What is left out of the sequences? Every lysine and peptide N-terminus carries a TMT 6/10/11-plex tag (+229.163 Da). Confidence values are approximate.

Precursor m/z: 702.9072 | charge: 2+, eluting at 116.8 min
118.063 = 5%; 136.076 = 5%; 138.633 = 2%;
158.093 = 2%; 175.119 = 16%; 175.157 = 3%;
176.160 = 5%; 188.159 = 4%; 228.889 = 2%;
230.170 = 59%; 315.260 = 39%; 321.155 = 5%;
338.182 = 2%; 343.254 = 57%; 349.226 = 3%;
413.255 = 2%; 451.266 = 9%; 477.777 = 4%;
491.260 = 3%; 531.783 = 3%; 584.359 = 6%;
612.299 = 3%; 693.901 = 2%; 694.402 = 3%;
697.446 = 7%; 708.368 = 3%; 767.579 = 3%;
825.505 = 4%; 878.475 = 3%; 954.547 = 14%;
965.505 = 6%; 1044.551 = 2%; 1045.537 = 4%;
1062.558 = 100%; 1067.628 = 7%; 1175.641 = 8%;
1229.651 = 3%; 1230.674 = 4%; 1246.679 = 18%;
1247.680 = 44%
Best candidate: LPSGLQELYR [99%]
Mods: only the fixed ones | Calculated mass: 1403.7976 Da | Mass error: +1.6 ppm | Explained intensity: 76% | Bonds covered: 9 of 9 | Protein: Protein translocase subunit SecY (secY, A0AAP7FXS0) | Residues: 191-200
Fragment annotation:
175.12,y1
338.18,y2
451.27,y3
708.37,y5
878.48,y7
965.51,y8
1062.56,y9
531.78,y9++
343.25,b1
584.36,b4
697.45,b5
825.51,b6
954.55,b7
1067.63,b8
158.09,y1-NH3
321.16,y2-NH3
1044.55,y9-H2O
1045.54,y9-NH3
315.26,a1
693.90,prec-H2O++
612.30,int(PSGLQE)
136.08,Y immonium
230.17,intact tag
694.40,prec-H2O++ 13C

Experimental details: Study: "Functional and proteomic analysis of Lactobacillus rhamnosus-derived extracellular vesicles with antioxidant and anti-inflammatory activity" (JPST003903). Species of origin: Lacticaseibacillus rhamnosus. Experimental condition: strain: BS-Pro-8 (KCTC 15876BP); material: bacterial vesicles (extracellular vesicles and cell-derived vesicles, pooled); method: TMT 6-plex, nano-LC C18, Orbitrap Exploris 480; tmt channels: extracellular vesicles and cell-derived vesicles. Cleavage enzyme: trypsin. Fragmentation | HCD.